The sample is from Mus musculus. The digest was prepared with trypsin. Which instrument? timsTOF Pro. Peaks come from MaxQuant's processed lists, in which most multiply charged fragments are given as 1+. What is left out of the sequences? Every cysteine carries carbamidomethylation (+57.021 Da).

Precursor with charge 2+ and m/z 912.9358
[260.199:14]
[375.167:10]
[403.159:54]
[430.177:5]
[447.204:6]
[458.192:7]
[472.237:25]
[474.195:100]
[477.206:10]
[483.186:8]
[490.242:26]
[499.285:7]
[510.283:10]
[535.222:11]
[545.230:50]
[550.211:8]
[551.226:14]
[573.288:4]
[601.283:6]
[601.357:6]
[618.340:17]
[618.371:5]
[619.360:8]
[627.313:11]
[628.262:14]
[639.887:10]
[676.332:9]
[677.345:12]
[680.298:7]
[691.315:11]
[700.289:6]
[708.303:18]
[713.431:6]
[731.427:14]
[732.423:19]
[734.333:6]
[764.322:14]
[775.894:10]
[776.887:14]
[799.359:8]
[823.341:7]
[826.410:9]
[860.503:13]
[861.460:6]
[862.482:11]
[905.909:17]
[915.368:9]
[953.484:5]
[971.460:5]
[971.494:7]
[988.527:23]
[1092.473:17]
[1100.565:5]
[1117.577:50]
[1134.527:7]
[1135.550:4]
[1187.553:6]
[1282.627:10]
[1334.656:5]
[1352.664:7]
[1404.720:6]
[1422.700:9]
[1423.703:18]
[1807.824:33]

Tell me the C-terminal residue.
Lysine, K.

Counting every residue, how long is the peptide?
Residue count: 15.

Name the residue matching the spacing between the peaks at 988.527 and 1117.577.
Difference 129.050, in line with glutamate (E) (residue mass 129.043).

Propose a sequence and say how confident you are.
[Gln->pyro-Glu]-QYQAAYEQELKDDLK
Estimated probability: 99%

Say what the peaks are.
m/z 474.195: b4
m/z 403.159: b3
m/z 545.230: b5
m/z 1117.577: y9
m/z 490.242: y4
m/z 472.237: y4-H2O
m/z 988.527: y8
m/z 708.303: b6
m/z 618.340: y5
m/z 260.199: y2
m/z 731.427: y6
m/z 375.167: a3
m/z 775.894: y13++
m/z 676.332: y11++
m/z 1422.700: y12
m/z 550.211: int(YEQE)
m/z 499.285: int(QELK)
m/z 971.494: y8-NH3
m/z 680.298: a6
m/z 713.431: y6-H2O
m/z 1404.720: y12-H2O
m/z 1100.565: y9-NH3
m/z 1334.656: y11-NH3

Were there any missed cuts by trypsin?
1 in total, after K11.

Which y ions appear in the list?
y2, y4, y5, y6, y8, y9, y11, y12 and y13.

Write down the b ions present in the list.
b3, b4, b5 and b6.

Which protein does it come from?
Annexin A3 (Anxa3, O35639), residues 59 to 73.